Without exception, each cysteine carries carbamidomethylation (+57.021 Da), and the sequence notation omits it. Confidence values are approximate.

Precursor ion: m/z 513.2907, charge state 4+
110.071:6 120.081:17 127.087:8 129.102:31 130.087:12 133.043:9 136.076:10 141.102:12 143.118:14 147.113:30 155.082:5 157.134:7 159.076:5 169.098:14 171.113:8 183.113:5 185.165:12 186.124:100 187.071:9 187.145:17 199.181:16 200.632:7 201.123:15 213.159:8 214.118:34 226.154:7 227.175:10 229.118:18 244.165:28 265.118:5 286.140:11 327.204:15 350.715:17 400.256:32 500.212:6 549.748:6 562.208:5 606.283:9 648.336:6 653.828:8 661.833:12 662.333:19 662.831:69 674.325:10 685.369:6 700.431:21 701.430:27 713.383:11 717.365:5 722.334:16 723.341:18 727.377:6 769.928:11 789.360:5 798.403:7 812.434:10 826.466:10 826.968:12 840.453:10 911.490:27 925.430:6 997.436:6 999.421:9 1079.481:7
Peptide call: IDAVLLTHAHIDHSGLLPK 90%
Mods: none
Formula: C93H152N26O26
Mass error: -1.7 ppm
Explained intensity: 20%
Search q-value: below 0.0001
Protein match: Beta-lactamase family protein (RL1885, Q1MI31)
Location: 57-75
Organism: Rhizobium johnstonii
Measured neutral mass: 2049.134 Da
Order taken from the database: I1-D2, A3-V4, T7-L17
What each peak is: 129.102 y1-H2O, 147.113 y1, 244.165 y2, 229.118 b2, 201.123 a2, 826.968 y15²⁺ iso1, 130.087 y1-NH3, 769.928 y14²⁺, 713.383 y13²⁺, 826.466 y15²⁺, 226.154 y2-H2O, 110.071 imm(H)

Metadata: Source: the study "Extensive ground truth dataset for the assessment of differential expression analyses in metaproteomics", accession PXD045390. Proteolytic enzyme: trypsin. The measurements used Orbitrap Exploris 480 as the mass spectrometer and HCD for fragmentation.